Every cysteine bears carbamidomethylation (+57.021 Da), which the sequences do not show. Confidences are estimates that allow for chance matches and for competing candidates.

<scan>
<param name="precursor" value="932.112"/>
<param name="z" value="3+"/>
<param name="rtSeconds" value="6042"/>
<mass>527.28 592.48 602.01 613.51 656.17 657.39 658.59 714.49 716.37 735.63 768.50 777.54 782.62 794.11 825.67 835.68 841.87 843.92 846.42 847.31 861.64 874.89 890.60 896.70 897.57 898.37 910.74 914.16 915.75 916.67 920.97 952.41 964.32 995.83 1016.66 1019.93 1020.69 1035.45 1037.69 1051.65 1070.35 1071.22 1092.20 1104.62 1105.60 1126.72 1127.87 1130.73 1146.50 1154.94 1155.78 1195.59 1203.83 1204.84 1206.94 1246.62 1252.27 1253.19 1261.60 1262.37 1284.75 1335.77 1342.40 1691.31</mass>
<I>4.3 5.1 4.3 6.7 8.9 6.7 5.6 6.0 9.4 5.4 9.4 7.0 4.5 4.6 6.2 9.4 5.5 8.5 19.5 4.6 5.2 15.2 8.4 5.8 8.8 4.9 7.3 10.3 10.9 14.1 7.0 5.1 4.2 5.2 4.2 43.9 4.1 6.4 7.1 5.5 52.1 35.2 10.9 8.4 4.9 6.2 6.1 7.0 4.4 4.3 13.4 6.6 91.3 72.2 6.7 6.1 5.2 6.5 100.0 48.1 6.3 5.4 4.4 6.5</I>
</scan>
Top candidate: ICDPGLTAFEPEALGNLVEGMDFHR[Label:13C(6)] [leaning, 75%]
Observed mass: 2793.314 Da
Peak identities: 768.50 -> y6+, 897.57 -> y7+, 910.74 -> y16++, 1019.93 -> y18++, 1070.35 -> y19++, 1126.72 -> y20++, 1203.83 -> y22++, 1261.60 -> y23++, 656.17 -> b6+, 1104.62 -> b10+, 1105.60 -> b10+ isotope

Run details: Taxon: Mus musculus. Conditions of this sample: strain: TtT/GF; material: cultured cells; silac mix: vehicle (light) and TGFβ (heavy); fraction: fraction 2. Enzyme: trypsin. Source instrument: LTQ Orbitrap. Fragment tolerance: 0.5 m/z.